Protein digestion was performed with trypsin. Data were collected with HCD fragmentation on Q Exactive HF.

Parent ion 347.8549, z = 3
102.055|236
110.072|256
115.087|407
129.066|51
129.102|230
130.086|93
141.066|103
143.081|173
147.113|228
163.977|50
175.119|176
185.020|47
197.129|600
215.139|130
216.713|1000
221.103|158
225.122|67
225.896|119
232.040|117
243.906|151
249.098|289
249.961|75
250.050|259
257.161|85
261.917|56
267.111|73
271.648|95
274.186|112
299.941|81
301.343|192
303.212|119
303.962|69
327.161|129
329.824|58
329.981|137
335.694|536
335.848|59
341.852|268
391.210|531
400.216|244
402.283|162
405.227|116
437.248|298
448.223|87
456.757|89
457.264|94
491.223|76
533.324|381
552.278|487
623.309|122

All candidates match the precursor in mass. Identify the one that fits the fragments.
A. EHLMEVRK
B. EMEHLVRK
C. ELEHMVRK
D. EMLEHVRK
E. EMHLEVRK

(C)

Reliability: firm, 99%
Peaks accounted for: a1 = 102.055 | imm. H = 110.072 | y1-H2O = 129.102 | y1-NH3 = 130.086 | y1 = 147.113 | a2 = 215.139 | b2-H2O = 225.122 | y2 = 303.212 | y5^2 = 335.694 | p-H2O^3 = 341.852 | y6-H2O^2 = 391.210 | y6^2 = 400.216 | y3 = 402.283 | b7^2 = 448.223 | y7^2 = 456.757 | b4-H2O = 491.223 | y4 = 533.324